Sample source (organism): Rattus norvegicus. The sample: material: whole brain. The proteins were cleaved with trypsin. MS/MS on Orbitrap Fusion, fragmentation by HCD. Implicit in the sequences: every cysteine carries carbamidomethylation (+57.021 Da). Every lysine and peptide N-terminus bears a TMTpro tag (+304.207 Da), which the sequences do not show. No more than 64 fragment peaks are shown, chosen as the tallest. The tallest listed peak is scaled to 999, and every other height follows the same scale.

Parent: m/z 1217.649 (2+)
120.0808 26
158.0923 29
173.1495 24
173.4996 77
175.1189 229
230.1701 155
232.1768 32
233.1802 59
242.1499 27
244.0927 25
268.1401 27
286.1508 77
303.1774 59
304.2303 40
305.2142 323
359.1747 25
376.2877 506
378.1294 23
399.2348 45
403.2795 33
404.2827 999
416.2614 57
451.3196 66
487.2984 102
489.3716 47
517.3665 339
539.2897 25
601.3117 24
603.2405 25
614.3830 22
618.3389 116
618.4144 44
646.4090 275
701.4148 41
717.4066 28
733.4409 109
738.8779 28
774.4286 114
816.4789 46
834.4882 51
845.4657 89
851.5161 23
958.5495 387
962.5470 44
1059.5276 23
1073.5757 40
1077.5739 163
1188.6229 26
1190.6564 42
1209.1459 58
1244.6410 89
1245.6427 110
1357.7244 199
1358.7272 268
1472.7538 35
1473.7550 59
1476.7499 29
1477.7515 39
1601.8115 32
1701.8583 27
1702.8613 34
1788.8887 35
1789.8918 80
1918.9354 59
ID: VIESTQDLGNDLAGVMALQR 99%
PTMs: only the fixed ones
Formula: C97[13C]7H177N27[15N]2O35S
Calculated monoisotopic mass: 2433.2858 Da
Matched intensity: 85%
Backbone bonds with an ion: 18 of 19
Precursor neutral mass: 2433.283 Da
Residues whose order the peaks leave open: G9-N10
Assignments: b1 404.2827, a1 376.2877, y9 958.5495, b2 517.3665, tag ion 305.2142, b3 646.4090, y13 M+1 1358.7272, y1 175.1189, y13 1357.7244, b7 1077.5739, y5 618.3389, y7 774.4286, y12 M+1 1245.6427, b4 733.4409, y4 487.2984, y12 1244.6410, y8 845.4657, y2-NH3 286.1508, y2 303.1774, y14 M+1 1473.7550, prec-NH3²⁺ 1209.1459, y3 416.2614, b5 834.4882, a2 489.3716, b5-H2O 816.4789, y3-NH3 399.2348, a3 618.4144, b6 962.5470, b8 1190.6564, y10 1073.5757, b11 M+1 1477.7515, y17 1788.8887, y14 1472.7538, y16 M+1 1702.8613, y1-NH3 158.0923, b11 1476.7499, y6 717.4066, y16 1701.8583, internal-LQ 242.1499, internal-QD 244.0927, internal-AGVM 359.1747, y5-NH3 601.3117